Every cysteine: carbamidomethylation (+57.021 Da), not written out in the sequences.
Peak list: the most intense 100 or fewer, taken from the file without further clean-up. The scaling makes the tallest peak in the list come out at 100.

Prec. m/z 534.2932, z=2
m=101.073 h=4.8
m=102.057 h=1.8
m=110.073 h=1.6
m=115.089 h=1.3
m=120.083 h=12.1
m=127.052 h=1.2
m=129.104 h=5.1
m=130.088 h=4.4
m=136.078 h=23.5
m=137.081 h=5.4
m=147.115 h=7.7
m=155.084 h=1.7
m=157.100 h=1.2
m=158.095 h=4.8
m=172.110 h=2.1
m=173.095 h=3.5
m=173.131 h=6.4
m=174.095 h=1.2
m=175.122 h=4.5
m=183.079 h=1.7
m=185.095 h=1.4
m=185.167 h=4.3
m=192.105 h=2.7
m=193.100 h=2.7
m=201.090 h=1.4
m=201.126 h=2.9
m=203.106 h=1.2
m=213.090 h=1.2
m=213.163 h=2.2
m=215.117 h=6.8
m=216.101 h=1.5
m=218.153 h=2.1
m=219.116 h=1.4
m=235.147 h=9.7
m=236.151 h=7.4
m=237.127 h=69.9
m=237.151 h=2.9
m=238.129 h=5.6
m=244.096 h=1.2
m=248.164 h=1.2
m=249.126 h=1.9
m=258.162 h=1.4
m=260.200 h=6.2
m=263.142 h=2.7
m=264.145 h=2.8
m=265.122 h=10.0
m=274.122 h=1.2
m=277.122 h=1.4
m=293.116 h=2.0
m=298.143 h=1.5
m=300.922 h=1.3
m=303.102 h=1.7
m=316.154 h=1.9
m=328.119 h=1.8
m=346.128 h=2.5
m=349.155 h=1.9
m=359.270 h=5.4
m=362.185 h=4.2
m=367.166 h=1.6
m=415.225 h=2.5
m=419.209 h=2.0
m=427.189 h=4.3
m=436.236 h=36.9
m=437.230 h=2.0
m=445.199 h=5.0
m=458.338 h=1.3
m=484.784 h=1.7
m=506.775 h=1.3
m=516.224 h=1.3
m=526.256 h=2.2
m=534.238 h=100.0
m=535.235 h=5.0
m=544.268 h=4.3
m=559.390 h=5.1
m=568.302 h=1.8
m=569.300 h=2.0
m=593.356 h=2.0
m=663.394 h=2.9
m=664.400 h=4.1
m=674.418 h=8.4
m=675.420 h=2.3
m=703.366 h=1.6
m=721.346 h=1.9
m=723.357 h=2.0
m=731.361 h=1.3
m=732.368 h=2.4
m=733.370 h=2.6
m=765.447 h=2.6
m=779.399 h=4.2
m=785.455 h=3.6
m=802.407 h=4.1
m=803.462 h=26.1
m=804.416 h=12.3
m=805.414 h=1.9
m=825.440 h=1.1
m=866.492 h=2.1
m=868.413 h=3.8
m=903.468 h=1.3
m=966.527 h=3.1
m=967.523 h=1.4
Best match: TYEDTVVLK
Confidence in the match: 99%
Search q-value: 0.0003; Protein: ABC transporter ATP-binding protein (potA, A0A1D2K0H1); Residues: 14-22
Annotated peaks:
* 237.127 = a2+
* 803.462 = y7+
* 136.078 = imm. Y
* 265.122 = b2+
* 674.418 = y6+
* 147.115 = y1+
* 260.200 = y2+
* 238.129 = a2+ iso1
* 137.081 = imm. Y iso1
* 359.270 = y3+
* 559.390 = y5+
* 129.104 = y1-H2O+
* 445.199 = EDTV internal
* 130.088 = y1-NH3+
* 785.455 = y7-H2O+
* 966.527 = y8+
* 346.128 = EDT internal
* 415.225 = DTVV internal
* 675.420 = y6+ iso1
* 316.154 = DTV internal
* 102.057 = imm. E
* 328.119 = EDT-H2O internal
* 298.143 = DTV-H2O internal
* 967.523 = y8+ iso1
* 458.338 = y4+

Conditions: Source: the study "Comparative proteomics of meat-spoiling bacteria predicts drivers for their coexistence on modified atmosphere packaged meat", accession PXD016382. Recorded for this sample: material: bacterial cells; medium: meat simulation medium; time: exponential growth phase. Digestion protease: trypsin. Fragmentation: HCD; instrument: Q Exactive HF-X.